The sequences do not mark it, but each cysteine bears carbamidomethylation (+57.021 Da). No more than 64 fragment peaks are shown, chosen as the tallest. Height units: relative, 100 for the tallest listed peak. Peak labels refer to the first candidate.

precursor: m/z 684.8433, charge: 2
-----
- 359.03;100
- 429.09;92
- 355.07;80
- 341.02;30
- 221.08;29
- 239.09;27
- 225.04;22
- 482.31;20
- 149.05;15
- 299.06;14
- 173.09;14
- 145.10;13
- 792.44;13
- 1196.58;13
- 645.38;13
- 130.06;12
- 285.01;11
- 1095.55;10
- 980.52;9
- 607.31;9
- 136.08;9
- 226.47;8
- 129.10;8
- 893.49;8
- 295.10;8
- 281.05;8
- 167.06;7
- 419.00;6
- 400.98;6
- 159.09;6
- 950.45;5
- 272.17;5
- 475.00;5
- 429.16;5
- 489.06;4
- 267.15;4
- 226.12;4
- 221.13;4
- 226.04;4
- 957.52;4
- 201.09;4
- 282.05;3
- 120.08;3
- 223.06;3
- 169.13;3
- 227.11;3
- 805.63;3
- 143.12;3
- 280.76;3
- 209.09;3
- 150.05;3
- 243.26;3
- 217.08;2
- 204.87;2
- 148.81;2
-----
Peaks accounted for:
m/z 482.31: y4+
m/z 173.09: b2+
m/z 145.10: a2+
m/z 792.44: y6+
m/z 645.38: y5+
m/z 1095.55: y9+
m/z 980.52: y8+
m/z 136.08: imm(Y)
m/z 893.49: y7+
m/z 272.17: y2+
m/z 120.08: imm(F)
Matches:
* TATDSTFYPLPR, 99%
Chemical formula: C62H93N15O20; Precursor mass error: -0.1 ppm; Intensity explained: 17%; Bond coverage: 8 of 11; Measured neutral mass: 1367.672 Da; Order not fixed by the main ion series: T1-A2, P9-L10, P11-R12

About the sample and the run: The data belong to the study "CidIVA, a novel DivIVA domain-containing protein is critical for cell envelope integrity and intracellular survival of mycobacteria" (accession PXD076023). The sample was digested using trypsin. How were the spectra acquired? On orbitrap, using HCD.